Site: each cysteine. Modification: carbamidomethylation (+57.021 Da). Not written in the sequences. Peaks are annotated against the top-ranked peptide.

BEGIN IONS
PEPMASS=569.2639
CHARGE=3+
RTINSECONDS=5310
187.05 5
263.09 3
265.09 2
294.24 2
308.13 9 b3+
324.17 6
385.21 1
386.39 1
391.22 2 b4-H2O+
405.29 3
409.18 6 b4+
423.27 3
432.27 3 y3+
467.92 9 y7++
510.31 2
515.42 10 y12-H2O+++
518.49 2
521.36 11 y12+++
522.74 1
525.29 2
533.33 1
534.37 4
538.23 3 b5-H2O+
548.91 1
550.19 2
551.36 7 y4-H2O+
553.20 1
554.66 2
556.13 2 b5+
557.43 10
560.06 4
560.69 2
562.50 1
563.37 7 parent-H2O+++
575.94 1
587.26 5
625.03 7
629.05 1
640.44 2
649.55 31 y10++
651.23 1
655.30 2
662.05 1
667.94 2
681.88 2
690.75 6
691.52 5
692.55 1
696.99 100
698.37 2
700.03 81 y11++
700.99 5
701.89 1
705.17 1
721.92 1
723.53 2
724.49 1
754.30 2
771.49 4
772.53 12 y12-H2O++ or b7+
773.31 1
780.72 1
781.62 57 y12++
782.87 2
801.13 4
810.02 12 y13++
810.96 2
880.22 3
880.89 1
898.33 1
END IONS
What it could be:
  SGYTFTDYAMHWVK	confident
Modifications: none; Elemental formula: C80H108N18O22S; Calculated monoisotopic mass: 1704.7606 Da; Explained intensity: 53%; Bonds covered: 7 of 13; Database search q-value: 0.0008; Precursor neutral mass: 1704.770 Da; Cleavage: one end was not made by the enzyme

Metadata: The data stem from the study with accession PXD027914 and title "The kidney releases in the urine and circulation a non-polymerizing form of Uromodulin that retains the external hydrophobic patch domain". Sample: Homo sapiens. The sample: method: Orbitrap Fusion Lumos, trypsin digest, CID. The protein sample was treated with trypsin for digestion. Precursors were fragmented using CID. Low-resolution MS/MS; allow 0.5 m/z on fragment masses.